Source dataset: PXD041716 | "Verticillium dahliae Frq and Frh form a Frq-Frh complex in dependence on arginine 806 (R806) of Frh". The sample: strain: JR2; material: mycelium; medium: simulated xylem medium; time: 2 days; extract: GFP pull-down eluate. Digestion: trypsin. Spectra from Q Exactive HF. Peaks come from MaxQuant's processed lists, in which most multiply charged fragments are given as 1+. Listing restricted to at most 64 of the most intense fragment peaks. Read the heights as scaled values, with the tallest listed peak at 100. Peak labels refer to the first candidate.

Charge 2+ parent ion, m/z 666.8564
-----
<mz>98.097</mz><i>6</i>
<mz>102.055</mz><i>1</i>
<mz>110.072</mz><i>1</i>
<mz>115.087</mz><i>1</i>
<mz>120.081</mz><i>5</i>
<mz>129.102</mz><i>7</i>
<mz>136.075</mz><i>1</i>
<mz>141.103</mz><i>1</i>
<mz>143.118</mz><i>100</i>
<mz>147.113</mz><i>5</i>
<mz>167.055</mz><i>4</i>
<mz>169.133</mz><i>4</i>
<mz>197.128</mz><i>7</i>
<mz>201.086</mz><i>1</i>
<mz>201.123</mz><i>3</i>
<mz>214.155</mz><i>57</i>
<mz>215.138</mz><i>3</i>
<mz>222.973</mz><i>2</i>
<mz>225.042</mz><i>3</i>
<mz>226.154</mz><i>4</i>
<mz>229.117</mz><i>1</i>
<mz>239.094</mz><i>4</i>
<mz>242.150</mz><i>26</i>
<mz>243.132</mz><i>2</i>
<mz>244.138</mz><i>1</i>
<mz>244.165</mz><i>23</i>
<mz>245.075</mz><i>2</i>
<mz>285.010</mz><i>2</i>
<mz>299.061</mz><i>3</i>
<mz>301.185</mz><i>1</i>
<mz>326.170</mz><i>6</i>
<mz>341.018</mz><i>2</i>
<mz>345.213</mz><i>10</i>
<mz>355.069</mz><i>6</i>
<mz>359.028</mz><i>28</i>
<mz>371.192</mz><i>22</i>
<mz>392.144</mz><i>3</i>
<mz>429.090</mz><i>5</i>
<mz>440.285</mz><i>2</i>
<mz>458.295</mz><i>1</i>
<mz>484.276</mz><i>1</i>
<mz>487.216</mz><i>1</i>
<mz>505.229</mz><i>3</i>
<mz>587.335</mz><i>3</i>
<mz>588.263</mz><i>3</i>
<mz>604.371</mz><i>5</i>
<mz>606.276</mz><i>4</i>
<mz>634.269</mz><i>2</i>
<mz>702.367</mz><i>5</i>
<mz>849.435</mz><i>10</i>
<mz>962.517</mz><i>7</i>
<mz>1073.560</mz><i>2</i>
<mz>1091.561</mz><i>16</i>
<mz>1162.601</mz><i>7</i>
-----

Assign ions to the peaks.
m/z 147.113: y1
m/z 244.165: y2
m/z 345.213: y3
m/z 458.295: y4
m/z 587.335: y5
m/z 702.367: y6
m/z 849.435: y7
m/z 962.517: y8
m/z 1091.561: y9
m/z 1162.601: y10
m/z 242.150: b2
m/z 371.192: b3
m/z 484.276: b4
m/z 129.102: y1-H2O
m/z 226.154: y2-H2O
m/z 440.285: y4-H2O
m/z 1073.560: y9-H2O
m/z 143.118: a1
m/z 214.155: a2
m/z 197.128: internal LT-H2O
m/z 201.086: internal AE
m/z 215.138: internal LT
m/z 243.132: internal EI
m/z 245.075: internal DE
m/z 392.144: internal FDE
m/z 505.229: internal EIFD
m/z 102.055: E immonium
m/z 120.081: F immonium

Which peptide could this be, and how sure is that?
[+57.0215]-LAEIFDELTPK (prob. 85%)

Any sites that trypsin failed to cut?
Missed sites: 0.

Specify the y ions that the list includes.
y1, y2, y3, y4, y5, y6, y7, y8, y9 and y10.

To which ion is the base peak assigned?
The peak at m/z 143.118 belongs to a1, i.e. the first residue (L), charge 1+, minus CO.

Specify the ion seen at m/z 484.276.
The peak at m/z 484.276 is the ion b4, which here means the first 4 residues (LAEI), charge 1+.